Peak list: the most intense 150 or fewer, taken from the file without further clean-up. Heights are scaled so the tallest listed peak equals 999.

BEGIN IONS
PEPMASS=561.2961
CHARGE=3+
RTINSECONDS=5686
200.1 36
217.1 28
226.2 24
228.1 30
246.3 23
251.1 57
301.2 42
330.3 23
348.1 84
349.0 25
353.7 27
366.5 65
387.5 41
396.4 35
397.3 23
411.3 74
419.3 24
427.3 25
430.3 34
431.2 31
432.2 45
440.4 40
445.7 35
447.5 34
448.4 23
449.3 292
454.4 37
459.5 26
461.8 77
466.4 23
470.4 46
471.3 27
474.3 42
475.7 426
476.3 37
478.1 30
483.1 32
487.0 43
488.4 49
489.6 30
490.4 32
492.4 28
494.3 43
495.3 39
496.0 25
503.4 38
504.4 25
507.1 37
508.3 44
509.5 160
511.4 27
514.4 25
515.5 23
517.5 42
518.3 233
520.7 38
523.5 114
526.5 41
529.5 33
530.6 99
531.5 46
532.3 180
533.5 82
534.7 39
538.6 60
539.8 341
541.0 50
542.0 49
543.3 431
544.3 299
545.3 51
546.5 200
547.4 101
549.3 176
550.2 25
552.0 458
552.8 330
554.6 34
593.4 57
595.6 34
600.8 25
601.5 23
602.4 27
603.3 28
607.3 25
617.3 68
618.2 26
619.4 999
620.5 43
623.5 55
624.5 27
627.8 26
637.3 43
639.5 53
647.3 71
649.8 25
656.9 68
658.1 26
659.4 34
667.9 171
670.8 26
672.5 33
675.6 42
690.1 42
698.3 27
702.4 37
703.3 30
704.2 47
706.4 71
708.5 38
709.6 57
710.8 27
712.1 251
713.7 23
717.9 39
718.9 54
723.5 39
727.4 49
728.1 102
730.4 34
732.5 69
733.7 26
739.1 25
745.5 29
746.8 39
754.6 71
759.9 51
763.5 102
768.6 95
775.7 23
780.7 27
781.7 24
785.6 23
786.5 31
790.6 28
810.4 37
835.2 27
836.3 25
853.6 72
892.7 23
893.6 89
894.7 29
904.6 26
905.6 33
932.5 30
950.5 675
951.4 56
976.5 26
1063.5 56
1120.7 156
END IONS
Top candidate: [+57.0215]-VAEHVLDEIGITSNK
Confidence in the match: 0.85
Not ruled out: n/a
Formula: C72H120N20O26
Precursor error: -1.1 ppm
Explained intensity: 40%
Protein match: Serine hydroxymethyltransferase (glyA, P39148)
Residues: 326-340
Protein's organism: Bacillus subtilis
Observed mass: 1680.866 Da
Order not fixed by the main ion series: E3-H4, D7-E8, S13-N14
Ions assigned:
y3: 348.1
y4: 449.3
y6: 619.4
y7: 732.5
y9: 976.5
y13^2: 728.1
y14^2: 763.5
y14^3: 509.5
b2: 228.1
b4: 494.3
b5: 593.4
b6: 706.4
b8: 950.5
b8^2: 475.7
b9: 1063.5
b9^2: 532.3
b10: 1120.7
b12^2: 667.9
b14^2: 768.6
b9-H2O^2: 523.5
b10-H2O^2: 552.0
y6 13C: 620.5
y7 13C: 733.7
b8 13C: 951.4

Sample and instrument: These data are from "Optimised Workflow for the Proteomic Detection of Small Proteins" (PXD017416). Species: Bacillus subtilis subsp. subtilis str. 168. The sample: strain: 168 trp+; material: cells; extract: Lys-C digest; method: LTQ Orbitrap Elite, CID. Fragmentation was carried out by CID. Fragments were measured at unit resolution, so match them within 0.5 m/z.